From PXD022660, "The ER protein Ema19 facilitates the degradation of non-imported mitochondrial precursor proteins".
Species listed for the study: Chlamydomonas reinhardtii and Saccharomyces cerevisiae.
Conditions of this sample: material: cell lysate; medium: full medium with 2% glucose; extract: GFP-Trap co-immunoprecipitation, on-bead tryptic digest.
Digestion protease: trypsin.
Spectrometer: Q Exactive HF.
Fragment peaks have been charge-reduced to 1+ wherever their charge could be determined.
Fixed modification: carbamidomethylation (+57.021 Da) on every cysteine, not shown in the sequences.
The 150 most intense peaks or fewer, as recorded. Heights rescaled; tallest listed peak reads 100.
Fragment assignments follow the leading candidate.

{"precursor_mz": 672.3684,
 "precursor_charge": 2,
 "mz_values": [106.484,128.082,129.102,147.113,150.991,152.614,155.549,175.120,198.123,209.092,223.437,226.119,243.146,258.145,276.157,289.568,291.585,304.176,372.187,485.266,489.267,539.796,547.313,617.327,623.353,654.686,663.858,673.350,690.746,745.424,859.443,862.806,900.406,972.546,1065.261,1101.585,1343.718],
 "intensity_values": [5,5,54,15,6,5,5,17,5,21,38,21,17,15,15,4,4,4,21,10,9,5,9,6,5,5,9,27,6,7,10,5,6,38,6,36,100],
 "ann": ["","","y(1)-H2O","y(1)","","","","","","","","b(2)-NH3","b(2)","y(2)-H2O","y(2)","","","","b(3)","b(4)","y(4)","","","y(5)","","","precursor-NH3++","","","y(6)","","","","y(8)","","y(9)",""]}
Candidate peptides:
1. NKELNKQNVEK (confidence 99%)
Molecular formula: C56H98N18O20; Precursor mass error: +1.3 ppm; Explained intensity: 48%; Cleavages seen: 8 of 10; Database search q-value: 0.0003; From protein: Eukaryotic translation initiation factor 5B (FUN12, P39730); Protein's organism: Saccharomyces cerevisiae